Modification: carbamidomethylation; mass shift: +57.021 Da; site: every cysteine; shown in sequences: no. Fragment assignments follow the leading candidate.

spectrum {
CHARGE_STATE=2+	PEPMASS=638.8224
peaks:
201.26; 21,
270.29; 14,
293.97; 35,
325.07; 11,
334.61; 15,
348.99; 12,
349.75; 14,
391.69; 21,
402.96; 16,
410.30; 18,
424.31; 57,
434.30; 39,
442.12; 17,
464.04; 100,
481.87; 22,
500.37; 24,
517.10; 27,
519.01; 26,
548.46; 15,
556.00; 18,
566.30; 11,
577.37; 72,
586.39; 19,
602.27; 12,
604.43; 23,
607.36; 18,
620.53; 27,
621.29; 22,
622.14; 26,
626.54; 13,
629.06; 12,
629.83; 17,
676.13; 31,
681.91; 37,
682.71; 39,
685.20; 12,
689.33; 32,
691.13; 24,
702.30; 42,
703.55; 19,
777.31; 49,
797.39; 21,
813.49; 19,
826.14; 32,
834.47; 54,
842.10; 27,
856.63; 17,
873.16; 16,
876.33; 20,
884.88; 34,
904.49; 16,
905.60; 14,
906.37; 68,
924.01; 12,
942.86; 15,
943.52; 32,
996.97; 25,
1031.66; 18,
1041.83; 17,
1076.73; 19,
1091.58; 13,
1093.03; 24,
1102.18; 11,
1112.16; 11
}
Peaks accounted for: 348.99 (y3+ +SSR), 464.04 (y4+ +D), 577.37 (y5+ +L), 676.13 (y6+ +V), 777.31 (y7+ +T), 906.37 (y8+ +E), 500.37 (b5+), 813.49 (b8+ +TVL), 629.83 (parent-H2O++)
Leading candidate: EAAVETVLDSSR
Posterior probability: 99%
Modifications: none
Elemental formula: C52H89N15O22
Bonds covered: 6 of 11
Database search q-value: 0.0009
Source protein: Os10g0476000 protein (Os10g0476000, A3C5P8)
Protein positions: 85-96
Species: Oryza sativa
Order not fixed by the main ion series: E1-V4, S10-R12

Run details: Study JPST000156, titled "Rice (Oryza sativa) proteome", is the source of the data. Taxon: Oryza sativa. Recorded for this sample: material: undifferentiated cultured cells; extract: tryptic digest; fraction: SCX fraction 2. Cleavage enzyme: trypsin. The spectra were recorded on LTQ Orbitrap. Expect fragment mass errors of up to 0.5 m/z.